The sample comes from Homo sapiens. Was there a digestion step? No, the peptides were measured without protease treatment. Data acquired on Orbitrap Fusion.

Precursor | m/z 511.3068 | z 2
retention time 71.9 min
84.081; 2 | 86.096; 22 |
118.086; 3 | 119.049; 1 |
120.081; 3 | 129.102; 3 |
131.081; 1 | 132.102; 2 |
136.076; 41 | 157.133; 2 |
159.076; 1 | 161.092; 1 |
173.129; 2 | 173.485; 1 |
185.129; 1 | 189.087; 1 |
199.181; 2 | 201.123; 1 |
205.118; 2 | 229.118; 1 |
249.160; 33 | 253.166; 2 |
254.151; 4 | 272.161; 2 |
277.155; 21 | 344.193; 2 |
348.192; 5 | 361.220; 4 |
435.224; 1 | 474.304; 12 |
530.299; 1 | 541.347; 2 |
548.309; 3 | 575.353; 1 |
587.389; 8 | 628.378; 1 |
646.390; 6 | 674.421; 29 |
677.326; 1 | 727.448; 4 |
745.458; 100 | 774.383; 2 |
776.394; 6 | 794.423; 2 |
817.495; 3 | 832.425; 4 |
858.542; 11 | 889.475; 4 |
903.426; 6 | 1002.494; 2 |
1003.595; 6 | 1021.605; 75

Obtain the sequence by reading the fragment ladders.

With a charge of 2+, the precursor at m/z 511.3068 amounts to 1020.599 Da as a neutral molecule.

y ladder, starting at 19.018 for water plus a proton, read from the C-terminus:
y1 118.086: +99.068 = V
y2 205.118: +87.032 = S
y3 361.220: +156.102 = R
y4 474.304: +113.084 = L/I
y5 587.389: +113.085 = L/I
y6 674.421: +87.032 = S
y7 745.458: +71.037 = A
y8 858.542: +113.084 = L/I
The gap from the last y ion to the whole peptide (MH+) is 163.06, which corresponds to Y

b-ion ladder, read starting at the N-terminus, from a single proton (1.007):
b2 277.155: +276.148 = possibly L/I + Y
b3 348.192: +71.037 = A
b4 435.224: +87.032 = S
b5 548.309: +113.085 = L/I
b7 817.495: +269.186 = possibly L/I + R
From the final b ion to the full peptide (MH+, water subtracted): 186.10 = possibly S + V

Spectrum assigned to YLASLIRSV (calc. 1020.597 Da). The ladders do not distinguish L from I.

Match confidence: very strong
Interpreted peaks: immonium L/I (86.096); y1 (118.086); internal AS-CO (131.081); immonium Y (136.076); internal LA-CO (157.133); internal AS (159.076); internal SL-CO (173.129); internal LA (185.129); internal SL (201.123); y2 (205.118); a2 (249.160); internal LAS-H2O (254.151); internal LAS (272.161); b2 (277.155); y3-NH3 (344.193); b3 (348.192); y3 (361.220); b4 (435.224); y4 (474.304); b5-H2O (530.299); b5 (548.309); y5 (587.389); y6 (674.421); y7-H2O (727.448); y7 (745.458); b7 (817.495); y8 (858.542); precursor (1021.605)